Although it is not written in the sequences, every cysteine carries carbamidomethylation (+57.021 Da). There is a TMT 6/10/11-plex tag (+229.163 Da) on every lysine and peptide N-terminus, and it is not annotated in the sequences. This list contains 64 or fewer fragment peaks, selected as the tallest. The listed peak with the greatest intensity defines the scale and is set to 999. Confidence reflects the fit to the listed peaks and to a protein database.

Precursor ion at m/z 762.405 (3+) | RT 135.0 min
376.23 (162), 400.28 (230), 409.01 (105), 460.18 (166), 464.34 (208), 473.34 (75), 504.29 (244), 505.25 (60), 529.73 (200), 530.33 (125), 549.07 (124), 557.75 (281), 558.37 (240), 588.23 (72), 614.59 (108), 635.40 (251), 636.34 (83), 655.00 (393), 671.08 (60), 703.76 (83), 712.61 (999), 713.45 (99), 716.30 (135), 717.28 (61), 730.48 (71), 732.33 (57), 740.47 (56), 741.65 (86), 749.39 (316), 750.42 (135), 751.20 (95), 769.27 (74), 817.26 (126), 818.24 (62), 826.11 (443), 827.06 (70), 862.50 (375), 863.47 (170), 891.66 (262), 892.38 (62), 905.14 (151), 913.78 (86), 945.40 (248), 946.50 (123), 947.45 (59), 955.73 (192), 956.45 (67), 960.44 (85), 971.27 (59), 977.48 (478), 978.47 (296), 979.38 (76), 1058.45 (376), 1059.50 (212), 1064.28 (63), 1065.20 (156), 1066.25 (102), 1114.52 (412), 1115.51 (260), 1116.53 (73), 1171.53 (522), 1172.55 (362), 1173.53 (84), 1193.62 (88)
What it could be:
1. DDQQTQLIHDLNMQK 0.99
Chemical formula: C91[13C]8H163N25[15N]2O32S | Matched intensity: 76% | From protein: Myosin, heavy polypeptide 13, skeletal muscle (Myh13, B1AR69) | Location: 1267-1281 | Protein's organism: Mus musculus | Observed mass: 2284.193 Da | Order not fixed by the main ion series: D1-D2
Annotated peaks:
ion	m/z
b10^2	712.61
b8	1171.53
y6	977.48
b12^2	826.11
y7	1114.52
b9^2	655.00
b7	1058.45
y5	862.50
b8 13C	1172.55
y4	749.39
y6 13C	978.47
y7^2	557.75
b13^2	891.66
y7 13C	1115.51
y3	635.40
b6	945.40
y2	504.29
b7 13C	1059.50
b7^2	529.73
b14^2	955.73
y5 13C	863.47
b2	460.18
y1	376.23
y4 13C	750.42
b4	716.30
b5	817.26
b6 13C	946.50
y8^2	614.59
y13^2	913.78
y6-NH3	960.44
y3 13C	636.34
b3	588.23
b5 13C	818.24
b4 13C	717.28
y9^2	671.08
y2 13C	505.25
y4-NH3	732.33

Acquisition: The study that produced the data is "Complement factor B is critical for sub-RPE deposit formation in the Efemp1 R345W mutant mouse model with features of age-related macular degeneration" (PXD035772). Sampled organism(s): Mus musculus. Digestion: trypsin. Fragmentation was carried out by CID, with Orbitrap Fusion Lumos as the instrument. Fragment masses are of low resolution, good to about 0.5 m/z.